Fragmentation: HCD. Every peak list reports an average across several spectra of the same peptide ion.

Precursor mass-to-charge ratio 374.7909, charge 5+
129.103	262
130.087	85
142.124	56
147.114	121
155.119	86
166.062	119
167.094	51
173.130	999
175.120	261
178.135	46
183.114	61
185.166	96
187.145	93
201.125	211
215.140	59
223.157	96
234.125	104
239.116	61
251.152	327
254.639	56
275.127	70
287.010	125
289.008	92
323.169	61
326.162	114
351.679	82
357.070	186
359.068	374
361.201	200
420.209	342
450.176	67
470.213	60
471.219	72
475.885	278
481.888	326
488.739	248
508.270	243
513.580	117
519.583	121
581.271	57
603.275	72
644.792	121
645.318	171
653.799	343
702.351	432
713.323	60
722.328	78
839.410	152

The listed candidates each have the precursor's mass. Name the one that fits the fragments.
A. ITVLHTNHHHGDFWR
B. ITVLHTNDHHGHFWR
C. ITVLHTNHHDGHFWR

The answer is B, ITVLHTNDHHGHFWR. Matched ions (b and y): 10 for A, 17 for B and 14 for C.

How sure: 99%
Assigned peaks: int(TV-CO) at 173.130, y1 at 175.120, int(TV-H2O) at 183.114, a2 at 187.145, int(TV) at 201.125, b2 at 215.140, int(LH-CO) at 223.157, int(HT) at 239.116, int(LH) at 251.152, y3 2+ at 254.639, int(HH) at 275.127, y4 2+ at 323.169, y7 3+ at 326.162, y5 2+ at 351.679, y2 at 361.201, y6 2+ at 420.209, int(HFW) at 471.219, y11 3+ at 481.888, y7 2+ at 488.739, y3 at 508.270, y12 3+ at 519.583, y9 2+ at 603.275, y10-H2O 2+ at 644.792, y10 2+ at 653.799, y5 at 702.351, y11-H2O 2+ at 713.323, y11 2+ at 722.328, y6 at 839.410